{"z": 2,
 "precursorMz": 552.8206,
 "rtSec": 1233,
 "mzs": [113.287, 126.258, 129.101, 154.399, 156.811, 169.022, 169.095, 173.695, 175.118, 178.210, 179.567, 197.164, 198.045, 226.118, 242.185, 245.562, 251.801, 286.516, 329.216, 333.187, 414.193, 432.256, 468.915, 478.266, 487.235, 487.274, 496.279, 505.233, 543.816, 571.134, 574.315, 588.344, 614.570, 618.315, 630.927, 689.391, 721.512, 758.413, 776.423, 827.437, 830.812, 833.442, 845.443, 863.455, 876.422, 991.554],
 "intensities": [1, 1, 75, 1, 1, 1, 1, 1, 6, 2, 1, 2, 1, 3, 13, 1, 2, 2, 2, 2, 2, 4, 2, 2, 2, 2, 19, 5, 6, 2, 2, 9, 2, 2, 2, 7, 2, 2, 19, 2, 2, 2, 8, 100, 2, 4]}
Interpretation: IKSSTGVVSAR
ID confidence: very strong, 99%
Modifications: none
Molecular formula: C46H85N15O16
Theoretical neutral mass: 1103.6299 Da
Protein's organism: Flavobacterium johnsoniae
Precursor neutral mass: 1103.627 Da
Order not shown by the fragments: S9-A10
Fragment assignments:
  175.118 y1
  242.185 b2
  329.216 b3
  333.187 y3
  432.256 y4
  487.274 y10-18^2
  496.279 y10^2
  543.816 p-18^2
  574.315 b6
  588.344 y6
  689.391 y7
  758.413 y8-18
  776.423 y8
  845.443 y9-18
  863.455 y9
  991.554 y10

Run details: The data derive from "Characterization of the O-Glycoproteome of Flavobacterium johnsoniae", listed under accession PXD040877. Sample source (organism): Flavobacterium johnsoniae UW101. Sample details: strain: UW101; extract: SDS-PAGE gel bands, trypsin digest. Enzyme used for proteolysis: trypsin. The instrument was Orbitrap Fusion Lumos.